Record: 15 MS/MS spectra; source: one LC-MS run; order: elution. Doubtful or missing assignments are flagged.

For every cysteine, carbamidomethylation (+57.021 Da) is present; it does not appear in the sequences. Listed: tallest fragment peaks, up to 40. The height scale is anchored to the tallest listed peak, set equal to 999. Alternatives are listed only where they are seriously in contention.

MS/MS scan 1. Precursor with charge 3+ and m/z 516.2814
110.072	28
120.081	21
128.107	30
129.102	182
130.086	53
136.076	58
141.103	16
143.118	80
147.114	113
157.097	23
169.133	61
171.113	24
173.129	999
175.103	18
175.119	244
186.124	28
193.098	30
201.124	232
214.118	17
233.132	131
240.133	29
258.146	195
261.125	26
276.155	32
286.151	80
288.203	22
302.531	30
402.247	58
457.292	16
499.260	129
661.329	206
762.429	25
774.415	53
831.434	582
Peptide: no peptide assigned

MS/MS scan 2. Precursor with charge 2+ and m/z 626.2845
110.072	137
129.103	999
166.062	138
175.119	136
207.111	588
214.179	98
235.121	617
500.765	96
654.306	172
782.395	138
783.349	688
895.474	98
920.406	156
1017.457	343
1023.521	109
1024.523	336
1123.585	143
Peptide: SFPHEFSGGMR
Reliability: probable
Modified residues: none; Share of listed intensity explained: 57%; Bond coverage: 5 of 10
Interpreted peaks: [(175.119, "y1"), (654.306, "y6"), (783.349, "y7"), (920.406, "y8"), (1017.457, "y9"), (207.111, "a2"), (235.121, "PH internal"), (110.072, "imm(H)")]

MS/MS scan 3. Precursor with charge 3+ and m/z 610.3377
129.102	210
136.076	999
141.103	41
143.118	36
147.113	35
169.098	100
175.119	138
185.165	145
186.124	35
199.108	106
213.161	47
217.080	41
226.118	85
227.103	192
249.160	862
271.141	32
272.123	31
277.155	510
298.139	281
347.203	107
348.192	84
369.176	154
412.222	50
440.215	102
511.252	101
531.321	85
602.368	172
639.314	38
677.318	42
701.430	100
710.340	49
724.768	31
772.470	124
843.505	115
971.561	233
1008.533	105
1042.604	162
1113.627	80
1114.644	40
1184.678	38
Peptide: unassigned

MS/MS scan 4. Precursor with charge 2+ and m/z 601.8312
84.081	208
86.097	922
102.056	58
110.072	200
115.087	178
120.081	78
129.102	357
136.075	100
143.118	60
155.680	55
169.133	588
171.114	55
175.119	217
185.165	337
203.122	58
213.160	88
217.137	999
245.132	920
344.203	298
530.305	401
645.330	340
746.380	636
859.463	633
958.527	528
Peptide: unknown

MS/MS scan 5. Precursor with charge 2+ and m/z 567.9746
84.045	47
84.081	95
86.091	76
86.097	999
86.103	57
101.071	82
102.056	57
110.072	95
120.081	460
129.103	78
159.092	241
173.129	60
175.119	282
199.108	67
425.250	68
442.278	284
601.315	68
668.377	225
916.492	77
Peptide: unidentified

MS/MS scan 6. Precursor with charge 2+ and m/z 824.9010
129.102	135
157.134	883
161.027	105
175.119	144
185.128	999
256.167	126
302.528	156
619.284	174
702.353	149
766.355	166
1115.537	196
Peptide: ALVDAGADAVFPEAM(+15.99)R
Reliability: probable
Modified residues: oxidation on M15; Share of listed intensity explained: 78%; Bond coverage: 4 of 15
Interpreted peaks: [(175.119, "y1"), (619.284, "y5"), (766.355, "y6"), (185.128, "b2"), (702.353, "y6-CH4SO"), (157.134, "a2")]

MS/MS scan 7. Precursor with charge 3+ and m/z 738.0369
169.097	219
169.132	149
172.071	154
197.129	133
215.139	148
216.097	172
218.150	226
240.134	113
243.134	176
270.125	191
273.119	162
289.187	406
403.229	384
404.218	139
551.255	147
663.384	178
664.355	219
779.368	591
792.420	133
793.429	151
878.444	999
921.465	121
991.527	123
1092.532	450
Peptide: no peptide assigned

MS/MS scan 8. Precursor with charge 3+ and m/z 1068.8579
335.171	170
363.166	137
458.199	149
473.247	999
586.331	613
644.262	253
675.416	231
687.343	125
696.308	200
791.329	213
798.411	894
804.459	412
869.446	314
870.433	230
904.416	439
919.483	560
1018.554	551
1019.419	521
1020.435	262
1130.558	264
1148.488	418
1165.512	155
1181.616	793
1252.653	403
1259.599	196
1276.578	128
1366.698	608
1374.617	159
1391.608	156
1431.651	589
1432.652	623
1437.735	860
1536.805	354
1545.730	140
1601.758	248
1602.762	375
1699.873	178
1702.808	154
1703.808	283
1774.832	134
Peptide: not identified
Some peaks fit a peptide that may have been co-isolated: AAGYATGLGDEGGFAPDLPSNR/2 at m/z 1068.50, with b4 363.166, y4 473.247, y5 586.331, y7 798.411, y8 869.446, y11 1130.558, y12 1259.599, y14 1431.651, y16 1601.758, y17 1702.808

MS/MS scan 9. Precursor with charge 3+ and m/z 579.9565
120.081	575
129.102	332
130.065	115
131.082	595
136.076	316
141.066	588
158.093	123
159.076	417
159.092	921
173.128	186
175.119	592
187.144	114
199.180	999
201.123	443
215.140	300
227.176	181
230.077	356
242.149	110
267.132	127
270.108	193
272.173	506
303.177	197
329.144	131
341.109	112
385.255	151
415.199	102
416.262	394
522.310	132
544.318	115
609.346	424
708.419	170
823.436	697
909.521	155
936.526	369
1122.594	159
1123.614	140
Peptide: unidentified

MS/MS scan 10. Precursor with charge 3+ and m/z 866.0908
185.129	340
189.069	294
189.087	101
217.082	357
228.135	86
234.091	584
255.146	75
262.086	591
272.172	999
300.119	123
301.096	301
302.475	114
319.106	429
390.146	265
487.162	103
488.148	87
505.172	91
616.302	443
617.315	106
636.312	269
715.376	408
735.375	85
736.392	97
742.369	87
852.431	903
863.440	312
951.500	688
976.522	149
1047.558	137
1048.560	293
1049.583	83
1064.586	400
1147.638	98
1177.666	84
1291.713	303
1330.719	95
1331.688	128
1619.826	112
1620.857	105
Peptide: not identified

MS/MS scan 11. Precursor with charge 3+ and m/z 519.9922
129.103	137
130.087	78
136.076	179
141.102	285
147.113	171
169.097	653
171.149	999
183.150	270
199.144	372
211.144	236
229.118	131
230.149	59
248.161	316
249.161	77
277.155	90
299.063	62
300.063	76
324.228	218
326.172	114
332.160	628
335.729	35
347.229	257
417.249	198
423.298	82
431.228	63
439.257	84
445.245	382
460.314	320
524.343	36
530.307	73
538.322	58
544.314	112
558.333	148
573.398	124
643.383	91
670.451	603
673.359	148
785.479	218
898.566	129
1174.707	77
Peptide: unidentified

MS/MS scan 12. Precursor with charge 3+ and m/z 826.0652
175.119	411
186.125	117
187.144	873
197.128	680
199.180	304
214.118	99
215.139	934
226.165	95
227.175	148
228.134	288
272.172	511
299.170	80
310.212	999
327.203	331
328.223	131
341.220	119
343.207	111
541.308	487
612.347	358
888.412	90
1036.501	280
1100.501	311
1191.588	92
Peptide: unassigned

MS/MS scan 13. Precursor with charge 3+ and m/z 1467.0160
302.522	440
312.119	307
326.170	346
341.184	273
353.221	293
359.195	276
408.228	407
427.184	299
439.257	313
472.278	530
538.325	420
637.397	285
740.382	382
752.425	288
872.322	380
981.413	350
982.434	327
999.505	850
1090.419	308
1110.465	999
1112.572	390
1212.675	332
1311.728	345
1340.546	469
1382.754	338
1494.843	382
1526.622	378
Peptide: unidentified

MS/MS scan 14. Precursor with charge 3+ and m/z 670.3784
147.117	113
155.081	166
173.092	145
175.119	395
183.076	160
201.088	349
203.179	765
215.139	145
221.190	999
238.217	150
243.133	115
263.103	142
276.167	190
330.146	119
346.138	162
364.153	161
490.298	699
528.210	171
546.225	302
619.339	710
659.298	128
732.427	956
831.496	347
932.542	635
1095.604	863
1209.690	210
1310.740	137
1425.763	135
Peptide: no confident match

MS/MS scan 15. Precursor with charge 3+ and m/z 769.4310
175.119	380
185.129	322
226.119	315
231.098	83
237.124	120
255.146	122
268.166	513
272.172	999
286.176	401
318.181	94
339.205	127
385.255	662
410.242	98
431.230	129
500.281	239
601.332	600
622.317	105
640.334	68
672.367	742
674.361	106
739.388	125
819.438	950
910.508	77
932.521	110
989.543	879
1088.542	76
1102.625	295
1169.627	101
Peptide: unknown

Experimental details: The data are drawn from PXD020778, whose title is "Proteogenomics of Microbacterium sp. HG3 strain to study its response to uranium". The sample originates from Microbacterium sp. Conditions of this sample: strain: HG3. Digestion enzyme: trypsin. Instrument | Q Exactive HF.